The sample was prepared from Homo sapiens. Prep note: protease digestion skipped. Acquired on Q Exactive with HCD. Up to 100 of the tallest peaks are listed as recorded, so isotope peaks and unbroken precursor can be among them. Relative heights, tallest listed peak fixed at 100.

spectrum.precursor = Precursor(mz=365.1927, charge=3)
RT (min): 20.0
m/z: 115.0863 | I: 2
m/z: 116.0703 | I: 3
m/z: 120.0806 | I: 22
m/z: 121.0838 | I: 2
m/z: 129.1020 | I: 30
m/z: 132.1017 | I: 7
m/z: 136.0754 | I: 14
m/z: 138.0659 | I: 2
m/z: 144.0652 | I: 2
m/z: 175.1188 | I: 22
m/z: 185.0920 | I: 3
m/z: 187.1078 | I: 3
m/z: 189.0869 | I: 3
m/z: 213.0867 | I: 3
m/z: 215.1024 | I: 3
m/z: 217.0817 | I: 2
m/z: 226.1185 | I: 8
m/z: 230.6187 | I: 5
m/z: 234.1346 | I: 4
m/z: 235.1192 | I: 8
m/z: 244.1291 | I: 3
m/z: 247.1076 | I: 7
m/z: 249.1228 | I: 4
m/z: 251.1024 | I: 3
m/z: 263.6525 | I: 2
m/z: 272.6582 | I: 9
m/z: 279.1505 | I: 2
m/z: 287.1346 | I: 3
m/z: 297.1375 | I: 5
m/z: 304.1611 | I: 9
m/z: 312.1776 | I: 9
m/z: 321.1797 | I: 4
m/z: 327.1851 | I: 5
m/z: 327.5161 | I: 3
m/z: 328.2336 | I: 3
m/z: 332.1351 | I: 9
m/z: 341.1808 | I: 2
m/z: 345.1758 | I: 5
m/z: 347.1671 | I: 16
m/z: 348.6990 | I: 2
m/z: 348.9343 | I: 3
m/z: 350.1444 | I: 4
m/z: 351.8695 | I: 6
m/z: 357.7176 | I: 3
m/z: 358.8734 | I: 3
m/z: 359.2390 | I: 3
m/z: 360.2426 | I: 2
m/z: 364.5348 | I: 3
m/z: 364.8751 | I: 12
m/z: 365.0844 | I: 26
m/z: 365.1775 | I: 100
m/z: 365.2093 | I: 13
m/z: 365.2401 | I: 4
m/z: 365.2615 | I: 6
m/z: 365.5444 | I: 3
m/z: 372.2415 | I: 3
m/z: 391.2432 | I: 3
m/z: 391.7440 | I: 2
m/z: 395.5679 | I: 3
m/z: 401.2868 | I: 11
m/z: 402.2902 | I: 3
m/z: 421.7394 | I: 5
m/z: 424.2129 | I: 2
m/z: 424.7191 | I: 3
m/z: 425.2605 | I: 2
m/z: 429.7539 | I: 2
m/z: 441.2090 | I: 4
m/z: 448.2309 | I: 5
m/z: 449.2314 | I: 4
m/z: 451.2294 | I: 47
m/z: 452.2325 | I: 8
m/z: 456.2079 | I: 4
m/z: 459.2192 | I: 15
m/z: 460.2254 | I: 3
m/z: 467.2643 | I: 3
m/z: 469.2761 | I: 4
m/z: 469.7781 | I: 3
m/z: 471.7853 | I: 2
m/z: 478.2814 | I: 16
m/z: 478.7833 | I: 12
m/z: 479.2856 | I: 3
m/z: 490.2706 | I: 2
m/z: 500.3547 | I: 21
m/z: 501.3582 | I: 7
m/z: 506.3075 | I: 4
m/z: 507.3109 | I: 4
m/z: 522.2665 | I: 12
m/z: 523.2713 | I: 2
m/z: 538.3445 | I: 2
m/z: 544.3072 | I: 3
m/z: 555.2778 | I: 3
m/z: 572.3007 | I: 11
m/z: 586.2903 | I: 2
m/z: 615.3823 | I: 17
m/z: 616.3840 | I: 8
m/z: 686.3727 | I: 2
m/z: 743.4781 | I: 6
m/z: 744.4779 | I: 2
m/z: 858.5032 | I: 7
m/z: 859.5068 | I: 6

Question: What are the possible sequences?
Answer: DTKNIAFER (0.99)

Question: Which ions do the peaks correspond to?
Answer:
  120.0806 Imm-F
  121.0838 Imm-F isotope
  175.1188 y1
  189.0869 a2
  217.0817 b2
  226.1185 y3^2
  287.1346 y2-NH3
  304.1611 y2
  345.1758 b3
  441.2090 b4-H2O
  451.2294 y3
  452.2325 y3 isotope
  459.2192 b4
  460.2254 b4 isotope
  522.2665 y4
  523.2713 y4 isotope
  544.3072 a5
  555.2778 b5-NH3
  572.3007 b5
Probably co-isolated: HPDKDVRLL/3 at m/z 364.88, with y1 132.1017, b2 235.1192, b3 350.1444, y3 401.2868, y4 500.3547, y5 615.3823, y6 743.4781, y7 858.5032